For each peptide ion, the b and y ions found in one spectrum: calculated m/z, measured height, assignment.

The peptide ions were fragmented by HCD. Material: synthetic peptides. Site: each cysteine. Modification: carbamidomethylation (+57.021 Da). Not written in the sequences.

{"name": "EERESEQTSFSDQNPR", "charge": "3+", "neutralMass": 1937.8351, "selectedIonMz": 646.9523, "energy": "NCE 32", "mz": [175.119, 259.092, 272.172, 386.215, 415.194, 432.204, 444.688, 495.212, 514.273, 544.236, 612.262, 629.300, 631.268, 716.332, 760.311, 777.321, 863.401, 888.369, 950.433, 989.417, 1051.480, 1076.449, 1223.517], "intensity": [90, 26, 215, 108, 30, 49, 76, 66, 438, 36, 32, 420, 93, 999, 352, 45, 628, 292, 399, 100, 169, 149, 42], "label": ["y(1)", "b(2)", "y(2)", "y(3)", "b(3)", "y(7) 2+", "b(7) 2+", "b(8) 2+", "y(4)", "b(4)", "b(10) 2+", "y(5)", "b(5)", "y(6)", "b(6)", "b(13) 2+", "y(7)", "b(7)", "y(8)", "b(8)", "y(9)", "b(9)", "b(10)"]}

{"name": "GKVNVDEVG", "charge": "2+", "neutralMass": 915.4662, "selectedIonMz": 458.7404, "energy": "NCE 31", "mz": [175.108, 186.124, 249.655, 285.192, 304.150, 307.169, 371.690, 399.235, 419.177, 498.303, 613.330, 742.373, 841.441], "intensity": [315, 181, 5, 78, 6, 62, 21, 110, 6, 278, 323, 999, 20], "label": ["y(2)", "b(2)", "b(5) 2+", "b(3)", "y(3)", "b(6) 2+", "b(7) 2+", "b(4)", "y(4)", "b(5)", "b(6)", "b(7)", "b(8)"]}

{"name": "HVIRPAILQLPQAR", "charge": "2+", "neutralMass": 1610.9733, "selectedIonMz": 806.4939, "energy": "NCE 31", "mz": [175.119, 237.135, 350.219, 471.267, 506.320, 514.822, 571.364, 631.888, 688.430, 737.964, 1028.636, 1106.668, 1141.720, 1366.832, 1437.869], "intensity": [553, 454, 113, 155, 511, 234, 238, 81, 182, 104, 187, 999, 500, 84, 181], "label": ["y(1)", "b(2)", "b(3)", "y(4)", "b(4)", "b(9) 2+", "b(10) 2+", "y(11) 2+", "y(12) 2+", "y(13) 2+", "b(9)", "y(10)", "b(10)", "b(12)", "b(13)"]}

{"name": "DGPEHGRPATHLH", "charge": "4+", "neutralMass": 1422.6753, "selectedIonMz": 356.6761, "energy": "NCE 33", "mz": [156.077, 173.056, 203.614, 269.161, 296.831, 338.182, 342.518, 385.532, 406.220, 416.233, 417.883, 436.890, 444.744, 507.267, 513.273, 577.794, 578.305, 675.357, 888.480], "intensity": [999, 51, 37, 158, 50, 39, 179, 47, 52, 6, 90, 39, 194, 32, 110, 63, 47, 27, 13], "label": ["y(1)", "b(2)", "y(3) 2+", "y(2)", "y(8) 3+", "y(6) 2+", "y(9) 3+", "y(10) 3+", "y(3)", "y(7) 2+", "y(11) 3+", "y(12) 3+", "y(8) 2+", "y(4)", "y(9) 2+", "y(10) 2+", "y(5)", "y(6)", "y(8)"]}

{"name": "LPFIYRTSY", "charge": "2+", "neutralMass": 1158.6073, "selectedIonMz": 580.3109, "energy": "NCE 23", "mz": [182.081, 211.144, 269.113, 358.213, 370.161, 395.734, 446.258, 471.297, 475.243, 489.774, 523.769, 526.262, 634.360, 689.325, 790.461, 802.409, 891.509, 949.478, 978.541, 1046.531], "intensity": [29, 128, 14, 106, 9, 4, 6, 65, 110, 56, 999, 32, 14, 240, 16, 180, 11, 346, 18, 93], "label": ["y(1)", "b(2)", "y(2)", "b(3)", "y(3)", "b(6) 2+", "b(7) 2+", "b(4)", "y(7) 2+", "b(8) 2+", "y(8) 2+", "y(4)", "b(5)", "y(5)", "b(6)", "y(6)", "b(7)", "y(7)", "b(8)", "y(8)"]}

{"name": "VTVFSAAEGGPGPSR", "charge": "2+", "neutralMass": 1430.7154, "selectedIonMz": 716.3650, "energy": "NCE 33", "mz": [175.119, 201.123, 262.151, 300.192, 359.204, 414.204, 416.225, 447.260, 449.723, 493.239, 513.278, 534.292, 566.773, 570.299, 616.307, 627.321, 676.366, 756.363, 805.409, 827.401, 898.438, 985.470, 1132.538, 1231.607, 1332.654], "intensity": [46, 330, 7, 65, 66, 15, 26, 34, 11, 9, 239, 14, 27, 208, 11, 738, 15, 496, 10, 743, 570, 999, 829, 209, 31], "label": ["y(1)", "b(2)", "y(2)", "b(3)", "y(3)", "y(9) 2+", "y(4)", "b(4)", "y(10) 2+", "y(11) 2+", "y(5)", "b(5)", "y(12) 2+", "y(6)", "y(13) 2+", "y(7)", "b(7)", "y(8)", "b(8)", "y(9)", "y(10)", "y(11)", "y(12)", "y(13)", "y(14)"]}

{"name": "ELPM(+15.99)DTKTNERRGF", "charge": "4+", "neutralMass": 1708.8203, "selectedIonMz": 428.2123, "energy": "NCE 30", "mz": [166.086, 243.134, 268.159, 370.200, 440.225, 457.554, 489.905, 504.273, 535.310, 554.797, 612.310, 685.828], "intensity": [27, 16, 45, 196, 176, 73, 999, 71, 18, 132, 305, 169], "label": ["y(1)", "b(2)", "y(4) 2+", "y(9) 3+", "y(7) 2+", "y(11) 3+", "y(12) 3+", "y(8) 2+", "y(4)", "y(9) 2+", "y(10) 2+", "y(11) 2+"]}

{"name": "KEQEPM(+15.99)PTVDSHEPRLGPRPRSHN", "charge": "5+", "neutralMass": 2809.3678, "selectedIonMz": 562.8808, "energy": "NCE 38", "mz": [133.061, 258.145, 270.120, 306.653, 380.171, 386.203, 429.578, 479.221, 515.246, 518.278, 547.289, 585.631, 593.277, 610.306, 612.299, 618.654, 643.863, 652.337, 682.330, 684.688, 759.334, 820.430, 877.943], "intensity": [406, 37, 46, 150, 51, 150, 259, 64, 999, 53, 600, 246, 43, 72, 172, 288, 269, 327, 51, 755, 159, 105, 78], "label": ["y(1)", "b(2)", "y(2)", "b(5) 2+", "b(6) 2+", "b(3)", "y(11) 3+", "b(8) 2+", "b(4)", "y(13) 3+", "y(14) 3+", "y(15) 3+", "b(15) 3+", "y(5)", "b(5)", "y(16) 3+", "y(11) 2+", "y(17) 3+", "b(18) 3+", "y(18) 3+", "b(6)", "y(14) 2+", "y(15) 2+"]}

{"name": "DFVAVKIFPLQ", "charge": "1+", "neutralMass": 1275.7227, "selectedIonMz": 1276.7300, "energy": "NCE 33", "mz": [147.076, 260.160, 263.103, 357.213, 362.171, 433.208, 504.282, 532.277, 617.366, 660.372, 745.461, 773.456, 844.529, 915.566, 920.524, 1014.635, 1017.577, 1130.661, 1161.703], "intensity": [30, 17, 157, 133, 518, 999, 217, 419, 3, 46, 125, 443, 16, 9, 199, 2, 10, 9, 4], "label": ["y(1)", "y(2)", "b(2)", "y(3)", "b(3)", "b(4)", "y(4)", "b(5)", "y(5)", "b(6)", "y(6)", "b(7)", "y(7)", "y(8)", "b(8)", "y(9)", "b(9)", "b(10)", "y(10)"]}

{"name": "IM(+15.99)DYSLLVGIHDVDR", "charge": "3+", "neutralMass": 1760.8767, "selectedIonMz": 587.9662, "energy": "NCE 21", "mz": [175.119, 261.127, 321.154, 376.154, 406.206, 455.741, 504.241, 512.283, 539.217, 568.825, 612.341, 629.829, 641.300, 687.342, 693.872, 739.333, 751.386, 754.384, 811.406, 824.904, 852.417, 910.474, 1008.507, 1023.558], "intensity": [38, 185, 41, 56, 56, 23, 30, 55, 16, 50, 163, 40, 72, 28, 264, 33, 999, 15, 123, 308, 29, 44, 16, 20], "label": ["y(1)", "b(2)", "y(5) 2+", "b(3)", "y(7) 2+", "y(8) 2+", "y(4)", "y(9) 2+", "b(4)", "y(10) 2+", "y(11) 2+", "b(11) 2+", "y(5)", "b(12) 2+", "y(12) 2+", "b(6)", "y(13) 2+", "y(6)", "y(7)", "y(14) 2+", "b(7)", "y(8)", "b(9)", "y(9)"]}

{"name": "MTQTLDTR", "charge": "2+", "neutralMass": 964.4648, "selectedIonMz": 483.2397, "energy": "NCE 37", "mz": [175.119, 233.095, 252.642, 276.167, 391.194, 504.278, 605.325, 733.384, 834.432], "intensity": [94, 59, 8, 999, 136, 107, 321, 217, 204], "label": ["y(1)", "b(2)", "y(4) 2+", "y(2)", "y(3)", "y(4)", "y(5)", "y(6)", "y(7)"]}

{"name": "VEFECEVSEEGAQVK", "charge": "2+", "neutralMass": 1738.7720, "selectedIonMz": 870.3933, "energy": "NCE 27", "mz": [147.113, 229.118, 246.181, 374.240, 376.187, 445.277, 502.298, 505.229, 618.282, 631.341, 665.260, 682.804, 756.338, 760.384, 794.303, 820.859, 847.416, 893.371, 946.484, 980.403, 1075.527, 1109.446, 1235.557, 1238.488, 1295.510, 1364.600, 1366.547, 1494.605, 1511.668, 1593.674, 1640.711], "intensity": [80, 486, 91, 87, 173, 48, 241, 126, 136, 188, 111, 33, 138, 202, 159, 24, 999, 93, 487, 14, 349, 15, 583, 17, 10, 263, 14, 11, 217, 11, 17], "label": ["y(1)", "b(2)", "y(2)", "y(3)", "b(3)", "y(4)", "y(5)", "b(4)", "y(11) 2+", "y(6)", "b(5)", "y(12) 2+", "y(13) 2+", "y(7)", "b(6)", "y(14) 2+", "y(8)", "b(7)", "y(9)", "b(8)", "y(10)", "b(9)", "y(11)", "b(10)", "b(11)", "y(12)", "b(12)", "b(13)", "y(13)", "b(14)", "y(14)"]}